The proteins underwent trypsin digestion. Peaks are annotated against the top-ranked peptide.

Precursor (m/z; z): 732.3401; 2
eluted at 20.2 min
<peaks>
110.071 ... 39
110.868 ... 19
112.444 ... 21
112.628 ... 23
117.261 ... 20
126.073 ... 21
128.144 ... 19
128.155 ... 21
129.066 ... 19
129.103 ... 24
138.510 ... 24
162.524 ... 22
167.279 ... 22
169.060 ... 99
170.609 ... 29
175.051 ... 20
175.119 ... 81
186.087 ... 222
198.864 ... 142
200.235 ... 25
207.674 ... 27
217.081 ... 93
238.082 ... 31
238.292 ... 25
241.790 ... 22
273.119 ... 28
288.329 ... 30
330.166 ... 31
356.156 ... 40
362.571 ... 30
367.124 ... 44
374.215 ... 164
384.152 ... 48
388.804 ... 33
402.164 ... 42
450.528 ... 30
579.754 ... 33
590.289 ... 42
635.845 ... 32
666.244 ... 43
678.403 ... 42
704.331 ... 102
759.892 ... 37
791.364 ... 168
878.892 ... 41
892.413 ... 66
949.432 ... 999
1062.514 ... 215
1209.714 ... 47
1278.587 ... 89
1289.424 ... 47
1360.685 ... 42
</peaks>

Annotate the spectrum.
175.119 y1, 374.215 y3, 590.289 y5, 704.331 y6, 791.364 y7, 892.413 y8, 949.432 y9, 1062.514 y10, 1278.587 y12, 186.087 b2, 273.119 b3, 402.164 b4, 169.060 b2-17, 384.152 b4-18, 217.081 int SE, 330.166 int SEI

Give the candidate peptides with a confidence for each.
GQSEIGTSNTDAQR (almost certain)

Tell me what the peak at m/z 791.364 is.
Ion y7 is the peak at m/z 791.364: the last 7 residues (SNTDAQR), charge 1+.